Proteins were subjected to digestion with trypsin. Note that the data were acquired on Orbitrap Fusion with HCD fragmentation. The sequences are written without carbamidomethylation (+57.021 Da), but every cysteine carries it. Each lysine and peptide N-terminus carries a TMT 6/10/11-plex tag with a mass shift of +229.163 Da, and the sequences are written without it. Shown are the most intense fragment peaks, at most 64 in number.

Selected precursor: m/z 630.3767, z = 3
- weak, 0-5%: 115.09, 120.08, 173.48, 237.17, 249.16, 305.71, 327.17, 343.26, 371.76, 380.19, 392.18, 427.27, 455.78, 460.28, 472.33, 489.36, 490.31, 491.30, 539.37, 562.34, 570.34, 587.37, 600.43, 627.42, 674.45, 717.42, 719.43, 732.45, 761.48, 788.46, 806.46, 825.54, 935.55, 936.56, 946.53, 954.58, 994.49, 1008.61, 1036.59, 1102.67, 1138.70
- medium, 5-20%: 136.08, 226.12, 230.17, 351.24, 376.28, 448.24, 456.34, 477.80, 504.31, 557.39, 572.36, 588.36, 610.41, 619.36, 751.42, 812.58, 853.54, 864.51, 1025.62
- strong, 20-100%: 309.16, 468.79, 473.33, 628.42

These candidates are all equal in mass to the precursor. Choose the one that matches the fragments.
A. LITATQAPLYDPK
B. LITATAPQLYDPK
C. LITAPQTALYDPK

C, sequence LITAPQTALYDPK. Count the b and y ions that match: 12 for A, 12 for B and 16 for C.

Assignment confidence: 99%
Assigned peaks: 376.28 [y1 +K], 473.33 [y2 +P], 237.17 [y2++], 588.36 [y3 +D], 751.42 [y4 +Y], 864.51 [y5 +L], 935.55 [y6 +A], 1036.59 [y7 +T], 343.26 [b1 +L], 456.34 [b2 +I], 557.39 [b3 +T], 628.42 [b4 +A], 853.54 [b6 +PQ], 954.58 [b7 +T], 1025.62 [b8 +A], 1138.70 [b9 +L], 570.34 [y3-H2O], 539.37 [b3-H2O], 610.41 [b4-H2O], 600.43 [a4], 825.54 [a6], 226.12 [int. PQ], 309.16 [int. PQT-H2O], 327.17 [int. PQT], 392.18 [int. LYD], 136.08 [imm(Y)], 230.17 [whole tag]